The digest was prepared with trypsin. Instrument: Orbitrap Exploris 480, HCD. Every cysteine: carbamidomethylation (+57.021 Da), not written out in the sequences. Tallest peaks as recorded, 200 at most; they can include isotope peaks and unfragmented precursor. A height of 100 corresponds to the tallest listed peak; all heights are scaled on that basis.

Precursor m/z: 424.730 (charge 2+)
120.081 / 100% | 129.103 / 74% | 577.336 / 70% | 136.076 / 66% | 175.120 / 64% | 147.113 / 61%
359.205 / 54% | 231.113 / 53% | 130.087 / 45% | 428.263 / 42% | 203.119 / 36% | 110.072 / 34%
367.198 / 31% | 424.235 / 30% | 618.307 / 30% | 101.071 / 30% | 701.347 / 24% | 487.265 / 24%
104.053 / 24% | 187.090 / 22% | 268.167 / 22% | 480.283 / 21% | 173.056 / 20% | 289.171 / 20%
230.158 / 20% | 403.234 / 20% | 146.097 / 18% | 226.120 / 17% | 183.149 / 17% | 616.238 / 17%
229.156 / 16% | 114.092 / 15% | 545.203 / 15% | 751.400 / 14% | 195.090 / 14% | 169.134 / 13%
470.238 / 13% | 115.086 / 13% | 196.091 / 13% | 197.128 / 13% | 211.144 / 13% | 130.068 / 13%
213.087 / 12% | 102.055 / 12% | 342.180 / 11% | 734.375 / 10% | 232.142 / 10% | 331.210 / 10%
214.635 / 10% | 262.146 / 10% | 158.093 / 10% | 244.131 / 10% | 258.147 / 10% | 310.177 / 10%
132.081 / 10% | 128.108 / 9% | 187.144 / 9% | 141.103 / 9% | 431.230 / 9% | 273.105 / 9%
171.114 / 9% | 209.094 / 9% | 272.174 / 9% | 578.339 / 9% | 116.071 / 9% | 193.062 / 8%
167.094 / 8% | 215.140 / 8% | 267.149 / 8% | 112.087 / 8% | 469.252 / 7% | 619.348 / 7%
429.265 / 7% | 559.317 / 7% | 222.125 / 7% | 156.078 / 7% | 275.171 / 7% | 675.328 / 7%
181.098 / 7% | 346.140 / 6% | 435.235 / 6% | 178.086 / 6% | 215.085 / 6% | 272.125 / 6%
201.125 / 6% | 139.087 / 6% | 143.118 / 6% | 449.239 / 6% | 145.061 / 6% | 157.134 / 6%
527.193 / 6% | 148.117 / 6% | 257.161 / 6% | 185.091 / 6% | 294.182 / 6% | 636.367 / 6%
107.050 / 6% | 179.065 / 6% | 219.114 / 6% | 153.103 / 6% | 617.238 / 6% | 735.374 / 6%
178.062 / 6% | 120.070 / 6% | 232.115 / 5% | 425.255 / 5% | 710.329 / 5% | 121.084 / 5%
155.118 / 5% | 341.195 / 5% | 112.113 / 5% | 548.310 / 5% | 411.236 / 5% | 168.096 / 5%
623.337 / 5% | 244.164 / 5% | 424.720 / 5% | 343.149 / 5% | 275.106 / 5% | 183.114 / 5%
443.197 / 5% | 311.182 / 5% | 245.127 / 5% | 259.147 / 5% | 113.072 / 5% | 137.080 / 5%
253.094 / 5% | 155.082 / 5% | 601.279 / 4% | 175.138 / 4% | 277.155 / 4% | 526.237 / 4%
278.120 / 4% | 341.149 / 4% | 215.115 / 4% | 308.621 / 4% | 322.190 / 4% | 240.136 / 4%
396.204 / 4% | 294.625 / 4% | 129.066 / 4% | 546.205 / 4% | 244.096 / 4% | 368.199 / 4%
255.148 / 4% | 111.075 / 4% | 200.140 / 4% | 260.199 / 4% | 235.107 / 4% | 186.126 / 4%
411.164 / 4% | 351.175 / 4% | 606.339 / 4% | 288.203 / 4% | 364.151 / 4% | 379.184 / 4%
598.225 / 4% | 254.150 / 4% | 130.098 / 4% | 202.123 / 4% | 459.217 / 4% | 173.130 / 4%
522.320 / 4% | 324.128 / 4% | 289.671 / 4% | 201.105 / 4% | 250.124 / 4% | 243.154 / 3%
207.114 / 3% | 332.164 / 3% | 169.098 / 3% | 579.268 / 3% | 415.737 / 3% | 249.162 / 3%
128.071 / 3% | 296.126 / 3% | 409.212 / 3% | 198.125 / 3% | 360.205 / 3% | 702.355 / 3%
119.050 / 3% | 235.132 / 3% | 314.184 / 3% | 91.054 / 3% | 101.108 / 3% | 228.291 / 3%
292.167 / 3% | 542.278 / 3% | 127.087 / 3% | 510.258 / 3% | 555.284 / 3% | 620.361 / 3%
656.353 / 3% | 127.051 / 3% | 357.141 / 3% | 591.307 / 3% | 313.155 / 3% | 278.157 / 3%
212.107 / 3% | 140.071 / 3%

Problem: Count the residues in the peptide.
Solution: 8 residues long.

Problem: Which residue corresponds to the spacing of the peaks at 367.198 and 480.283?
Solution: With a residue mass of 113.084, leucine or isoleucine (L/I) matches the gap of 113.085.

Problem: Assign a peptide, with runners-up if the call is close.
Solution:
* DGVPLGYK, 99%

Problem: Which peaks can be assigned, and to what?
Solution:
- immonium K, 101.11
- y1-H2O, 129.10
- y1-NH3, 130.09
- immonium Y, 136.08
- immonium Y iso1, 137.08
- a2, 145.06
- y1, 147.11
- y1 iso1, 148.12
- b2, 173.06
- a3, 244.13
- int. GVP, 254.15
- int. PLG, 268.17
- b3, 272.13
- y5++, 289.17
- y5++ iso1, 289.67
- y2-H2O, 292.17
- y2, 310.18
- y2 iso1, 311.18
- y3, 367.20
- y3 iso1, 368.20
- int. PLGY, 431.23
- y4, 480.28
- y5, 577.34
- y5 iso1, 578.34

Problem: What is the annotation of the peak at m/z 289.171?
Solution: At m/z 289.171: y5++, corresponding to the last 5 residues (PLGYK), charge 2+.

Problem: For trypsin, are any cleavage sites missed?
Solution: Missed sites: 0.

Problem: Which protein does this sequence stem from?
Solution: Peptidyl-prolyl cis-trans isomerase (101741170, A0A8R1WJL0), residues 60 to 67.

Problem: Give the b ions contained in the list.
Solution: b2 and b3.